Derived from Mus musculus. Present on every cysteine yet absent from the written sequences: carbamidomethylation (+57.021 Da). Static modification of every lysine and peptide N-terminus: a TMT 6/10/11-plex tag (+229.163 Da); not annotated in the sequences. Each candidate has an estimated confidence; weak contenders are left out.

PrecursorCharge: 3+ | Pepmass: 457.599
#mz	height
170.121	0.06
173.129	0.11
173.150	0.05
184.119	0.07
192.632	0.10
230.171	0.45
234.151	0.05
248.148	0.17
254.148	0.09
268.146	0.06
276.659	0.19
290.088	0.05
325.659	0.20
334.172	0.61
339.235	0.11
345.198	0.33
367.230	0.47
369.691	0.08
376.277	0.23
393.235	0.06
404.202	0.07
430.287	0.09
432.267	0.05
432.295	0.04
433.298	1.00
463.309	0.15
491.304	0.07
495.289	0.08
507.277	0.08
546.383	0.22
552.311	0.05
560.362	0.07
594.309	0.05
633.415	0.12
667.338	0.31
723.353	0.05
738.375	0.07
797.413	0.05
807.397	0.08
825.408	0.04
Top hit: HQGN[+0.9840]ASLGK
Posterior probability: 0.99
Modified residues: deamidation on N4
Share of listed intensity explained: 76%
Source protein: Endothelial protein C receptor (Procr, Q64695)
Protein's organism: Mus musculus
Measured neutral mass: 1369.775 Da
Order not fixed by the main ion series: none
Interpreted peaks: y1 at 376.277, y2 at 433.298, y3 at 546.383, y4 at 633.415, b1 at 367.230, b1^2 at 184.119, b2 at 495.289, b2^2 at 248.148, b3 at 552.311, b3^2 at 276.659, b4 at 667.338, b4^2 at 334.172, b5 at 738.375, b5^2 at 369.691, b6 at 825.408, b3-NH3^2 at 268.146, b4-NH3^2 at 325.659, b6-H2O at 807.397, b6-H2O^2 at 404.202, a1 at 339.235, a6 at 797.413, whole tag at 230.171